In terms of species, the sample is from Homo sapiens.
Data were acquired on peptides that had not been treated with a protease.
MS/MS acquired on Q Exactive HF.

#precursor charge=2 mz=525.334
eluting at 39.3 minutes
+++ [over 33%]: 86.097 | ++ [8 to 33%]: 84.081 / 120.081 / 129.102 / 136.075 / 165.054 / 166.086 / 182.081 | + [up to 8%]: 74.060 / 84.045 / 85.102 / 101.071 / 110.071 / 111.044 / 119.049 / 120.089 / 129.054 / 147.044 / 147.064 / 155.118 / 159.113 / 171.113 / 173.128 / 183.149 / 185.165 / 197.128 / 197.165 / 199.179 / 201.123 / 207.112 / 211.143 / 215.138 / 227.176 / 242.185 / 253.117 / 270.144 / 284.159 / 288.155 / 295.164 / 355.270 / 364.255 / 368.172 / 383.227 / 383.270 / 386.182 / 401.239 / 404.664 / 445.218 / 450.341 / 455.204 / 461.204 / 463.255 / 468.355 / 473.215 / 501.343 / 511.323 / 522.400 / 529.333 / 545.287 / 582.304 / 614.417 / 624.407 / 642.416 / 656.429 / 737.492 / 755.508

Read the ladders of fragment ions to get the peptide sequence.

The precursor ion (m/z 525.334, charge 2+) has a neutral mass of 1048.653 Da.

y ions, from the C-terminus, starting at water plus a proton (19.018):
y1 182.081: +163.063 = Y
y2 295.164: +113.083 = L/I
y 582.304: +287.140 = a gap that may be M + R, or T + W (this step gives no order)
How far from the last y ion to MH+? 467.36 = an unread stretch

b ladder from the N-terminus, baseline proton = 1.007:
b2 227.176: +226.169 = perhaps L/I + L/I
b3 355.270: +128.094 = K
b4 468.355: +113.085 = L/I
b6 656.429: +188.074 = a gap that may be G + M, or S + T (this step gives no order)
b7 755.508: +99.079 = V
(MH+ - H2O) less the final b ion: 276.14 = a gap that may be L/I + Y (this step gives no order)

These singly charged ions give only part of the sequence: <226.169>KL<188.074>VLY. Any L could be I.

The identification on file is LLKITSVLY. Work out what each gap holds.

LL accounts for the 226.169 gap (calc. 226.168).
TS accounts for the 188.074 gap (calc. 188.080).
Whole peptide: calculated 1048.653 Da, measured 1048.653.

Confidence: probable
Marked peaks: imm T (74.060); imm K-NH3 (84.081); imm L/I (86.097); imm Y (136.075); y1 (182.081); int. IT-H2O (197.128); a2 (199.179); int. IT (215.138); b2 (227.176); int. LK (242.185); int. TSV-H2O (270.144); int. TSV (288.155); y2 (295.164); b3 (355.270); int. ITSV (401.239); b4-H2O (450.341); y4-H2O (463.255); b4 (468.355); y5 (582.304); b6 (656.429); b7-H2O (737.492); b7 (755.508)